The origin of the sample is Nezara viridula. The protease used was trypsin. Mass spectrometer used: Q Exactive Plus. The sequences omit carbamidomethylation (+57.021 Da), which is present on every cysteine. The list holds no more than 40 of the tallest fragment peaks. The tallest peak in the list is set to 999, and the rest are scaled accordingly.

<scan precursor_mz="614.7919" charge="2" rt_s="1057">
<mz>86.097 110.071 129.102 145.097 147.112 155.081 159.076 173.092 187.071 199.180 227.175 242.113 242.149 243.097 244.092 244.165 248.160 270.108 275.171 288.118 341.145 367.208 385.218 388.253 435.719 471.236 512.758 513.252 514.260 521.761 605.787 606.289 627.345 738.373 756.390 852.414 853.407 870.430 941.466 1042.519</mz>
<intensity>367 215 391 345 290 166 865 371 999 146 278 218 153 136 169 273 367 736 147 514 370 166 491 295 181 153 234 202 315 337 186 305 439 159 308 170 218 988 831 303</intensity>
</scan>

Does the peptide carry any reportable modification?
No modification to report.

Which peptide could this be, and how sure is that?
DATANELEHTK, probability 99%

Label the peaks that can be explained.
ion	m/z
y1	147.11
y2	248.16
y3	385.22
y4	514.26
y5	627.35
y6	756.39
y7	870.43
y7++	435.72
y8	941.47
y8++	471.24
y9	1042.52
y9++	521.76
b2	187.07
b3	288.12
y1-H2O	129.10
y3-H2O	367.21
y6-H2O	738.37
y7-H2O	852.41
y7-NH3	853.41
y9-H2O++	512.76
y9-NH3++	513.25
b3-H2O	270.11
b4-H2O	341.15
a2	159.08
precursor-H2O++	605.79
internal AT-CO	145.10
internal AT-H2O	155.08
internal AT	173.09
internal NE	244.09
L/I immonium	86.10
H immonium	110.07

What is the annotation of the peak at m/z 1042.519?
The ion y9 accounts for m/z 1042.519: the last 9 residues (TANELEHTK), charge 1+.